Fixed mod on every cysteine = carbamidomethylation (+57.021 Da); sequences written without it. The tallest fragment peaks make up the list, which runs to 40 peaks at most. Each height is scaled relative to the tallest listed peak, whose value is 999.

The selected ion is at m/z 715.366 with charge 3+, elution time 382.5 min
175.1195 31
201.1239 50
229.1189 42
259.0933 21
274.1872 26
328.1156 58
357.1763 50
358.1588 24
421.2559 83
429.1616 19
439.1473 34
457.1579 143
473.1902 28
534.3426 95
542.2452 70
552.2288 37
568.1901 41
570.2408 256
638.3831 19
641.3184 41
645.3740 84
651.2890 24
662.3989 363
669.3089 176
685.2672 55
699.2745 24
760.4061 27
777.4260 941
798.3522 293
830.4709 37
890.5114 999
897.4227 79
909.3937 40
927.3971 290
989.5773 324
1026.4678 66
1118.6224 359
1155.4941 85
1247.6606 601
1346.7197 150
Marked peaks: 175.1195 -> y1; 201.1239 -> a2; 229.1189 -> b2; 259.0933 -> internal EE; 274.1872 -> y2; 328.1156 -> internal PDD; 357.1763 -> internal IDQ; 358.1588 -> internal DEL; 421.2559 -> y3; 457.1579 -> internal EPDD; 473.1902 -> internal DDEL; 534.3426 -> y4; 570.2408 -> internal PDDEL; 645.3740 -> y5-NH3; 662.3989 -> y5; 669.3089 -> internal PDDELV; 685.2672 -> b6; 760.4061 -> y6-NH3; 777.4260 -> y6; 798.3522 -> b7; 890.5114 -> y7; 897.4227 -> b8; 989.5773 -> y8; 1026.4678 -> b9; 1118.6224 -> y9; 1155.4941 -> b10; 1247.6606 -> y10; 1346.7197 -> y11
Sequences that fit:
- VEPDDELVEEVIDQLFVR - 0.98
Monoisotopic mass: 2143.0685 Da
Matched intensity: 89%
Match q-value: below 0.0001
Precursor neutral mass: 2143.076 Da

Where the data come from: The study covers Homo sapiens and Toxoplasma gondii RH. Sample conditions: strain: RH AP2XII-1 mAID / AP2XI-2 mAID; material: infected human foreskin fibroblast cells; genotype: AP2XII-1 and AP2XI-2 conditional double knockdown (auxin-inducible degron); treatment: indole-3-acetic acid (AP2 depletion); time: 48 h; medium: DMEM with 10% fetal bovine serum. Digest: trypsin. Note that the instrument was Q Exactive HF.